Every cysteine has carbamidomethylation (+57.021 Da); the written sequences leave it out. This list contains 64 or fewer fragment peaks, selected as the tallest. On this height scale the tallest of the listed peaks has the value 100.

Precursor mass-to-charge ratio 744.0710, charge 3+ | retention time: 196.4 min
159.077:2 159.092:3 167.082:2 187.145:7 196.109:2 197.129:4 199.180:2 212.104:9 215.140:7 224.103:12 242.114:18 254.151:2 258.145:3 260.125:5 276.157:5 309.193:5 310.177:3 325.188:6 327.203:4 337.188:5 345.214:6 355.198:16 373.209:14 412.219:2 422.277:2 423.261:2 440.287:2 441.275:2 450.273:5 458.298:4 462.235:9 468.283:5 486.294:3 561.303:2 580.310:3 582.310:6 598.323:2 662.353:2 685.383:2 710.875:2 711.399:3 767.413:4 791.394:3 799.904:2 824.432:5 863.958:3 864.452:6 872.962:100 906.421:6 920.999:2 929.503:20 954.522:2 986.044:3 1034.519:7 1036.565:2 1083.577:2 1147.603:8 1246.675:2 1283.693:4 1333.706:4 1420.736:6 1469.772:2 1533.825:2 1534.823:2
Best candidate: GTTLIPNLSSVLKDETVWEK, 99%
Mods: none | Elemental formula: C100H164N24O33 | Calculated monoisotopic mass: 2229.1893 Da | Error: +0.9 ppm | Matched intensity: 82% | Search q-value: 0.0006 | Residues the ladder does not order: G1-T2, E19-K20
Ions assigned: y2 (276.157); y3 (462.235); y4 (561.303); y5 (662.353); y6 (791.394); y7 (906.421); y8 (1034.519); y9 (1147.603); y10 (1246.675); y11 (1333.706); y12 (1420.736); y12²⁺ (710.875); y13 (1533.825); y13²⁺ (767.413); y14²⁺ (824.432); y15²⁺ (872.962); y16²⁺ (929.503); y17²⁺ (986.044); y18²⁺ (1036.565); b2 (159.077); b3 (260.125); b4 (373.209); b5 (486.294); y2-H2O (258.145); y15-H2O²⁺ (863.958); y15-NH3²⁺ (864.452); y16-NH3²⁺ (920.999); b3-H2O (242.114); b4-H2O (355.198); b5-H2O (468.283); b14-H2O²⁺ (711.399); a4 (345.214); a5 (458.298); internal TL-CO (187.145); internal TL-H2O (197.129); internal PN (212.104); internal TL (215.140); internal IPN (325.188); internal PNLS (412.219); internal PNLSSV (598.323); Imm-W (159.092); y13 13C (1534.823)

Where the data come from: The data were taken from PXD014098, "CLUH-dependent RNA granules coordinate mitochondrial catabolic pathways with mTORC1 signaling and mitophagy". The sample originates from Mus musculus. Sample conditions: material: primary hepatocytes; genotype: liver-specific Cluh knockout. The digesting enzyme was trypsin. MS/MS on Q Exactive, fragmentation by HCD.